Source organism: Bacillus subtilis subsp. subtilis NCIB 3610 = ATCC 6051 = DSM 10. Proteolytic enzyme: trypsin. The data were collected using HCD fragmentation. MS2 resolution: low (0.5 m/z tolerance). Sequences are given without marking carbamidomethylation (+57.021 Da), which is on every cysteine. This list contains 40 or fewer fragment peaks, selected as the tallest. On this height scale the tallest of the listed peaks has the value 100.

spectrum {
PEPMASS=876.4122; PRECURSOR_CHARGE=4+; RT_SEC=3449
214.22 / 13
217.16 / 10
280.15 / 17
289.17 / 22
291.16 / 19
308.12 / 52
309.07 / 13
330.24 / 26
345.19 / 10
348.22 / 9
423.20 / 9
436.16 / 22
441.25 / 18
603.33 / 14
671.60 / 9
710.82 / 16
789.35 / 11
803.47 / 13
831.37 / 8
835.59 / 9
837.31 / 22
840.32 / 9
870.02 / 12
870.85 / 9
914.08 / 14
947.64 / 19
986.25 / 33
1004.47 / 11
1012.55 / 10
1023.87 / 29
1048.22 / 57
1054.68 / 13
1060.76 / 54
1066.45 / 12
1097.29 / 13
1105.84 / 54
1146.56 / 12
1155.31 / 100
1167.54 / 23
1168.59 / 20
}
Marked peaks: {"280.15": "a2", "308.12": "b2", "436.16": "b3", "603.33": "y5", "789.35": "y7", "803.47": "y13^2 or y20^3", "870.02": "y22^3", "1004.47": "y9", "1167.54": "y10"}
ID: FCQLDTMVTVVDANRFWHDYQSGESLLDR, 0.90
PTMs: only the fixed ones
Chemical formula: C153H228N42O49S2
Calculated monoisotopic mass: 3501.6082 Da
Error: +3.3 ppm
Intensity explained: 21%
Backbone bonds with an ion: 7 of 28
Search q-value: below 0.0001
Organism: Bacillus subtilis